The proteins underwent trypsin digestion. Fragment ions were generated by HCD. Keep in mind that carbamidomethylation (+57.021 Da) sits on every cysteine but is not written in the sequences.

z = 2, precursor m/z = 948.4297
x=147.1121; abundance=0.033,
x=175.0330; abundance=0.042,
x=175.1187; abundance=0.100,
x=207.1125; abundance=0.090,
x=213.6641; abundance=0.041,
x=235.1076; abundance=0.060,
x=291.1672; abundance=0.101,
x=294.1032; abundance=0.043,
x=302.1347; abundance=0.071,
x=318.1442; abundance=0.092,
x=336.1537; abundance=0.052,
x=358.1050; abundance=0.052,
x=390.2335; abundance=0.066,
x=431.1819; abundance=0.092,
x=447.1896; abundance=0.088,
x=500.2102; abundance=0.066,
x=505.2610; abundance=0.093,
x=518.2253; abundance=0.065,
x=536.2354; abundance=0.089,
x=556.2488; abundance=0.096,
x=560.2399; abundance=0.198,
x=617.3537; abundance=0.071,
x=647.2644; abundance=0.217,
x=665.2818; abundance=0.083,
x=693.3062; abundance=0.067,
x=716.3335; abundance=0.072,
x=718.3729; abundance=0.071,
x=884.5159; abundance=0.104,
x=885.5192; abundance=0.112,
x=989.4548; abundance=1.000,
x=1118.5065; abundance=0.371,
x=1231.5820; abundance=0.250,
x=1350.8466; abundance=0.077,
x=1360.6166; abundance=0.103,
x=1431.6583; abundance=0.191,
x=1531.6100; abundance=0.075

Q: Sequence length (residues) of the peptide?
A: Peptide length = 16 residues.

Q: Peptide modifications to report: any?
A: No modification to report.

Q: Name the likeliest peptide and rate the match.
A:
1. SFTEAEIEPQAHEHDR 99%

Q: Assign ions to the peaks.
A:
| m/z | ion |
|---|---|
| 175.1187 | y1 |
| 556.2488 | y4 |
| 693.3062 | y5 |
| 989.4548 | y8 |
| 1118.5065 | y9 |
| 1231.5820 | y10 |
| 1360.6166 | y11 |
| 1431.6583 | y12 |
| 716.3335 | y12++ |
| 235.1076 | b2 |
| 336.1537 | b3 |
| 536.2354 | b5 |
| 665.2818 | b6 |
| 318.1442 | b3-H2O |
| 447.1896 | b4-H2O |
| 518.2253 | b5-H2O |
| 647.2644 | b6-H2O |
| 207.1125 | a2 |
| 302.1347 | int(TEA) |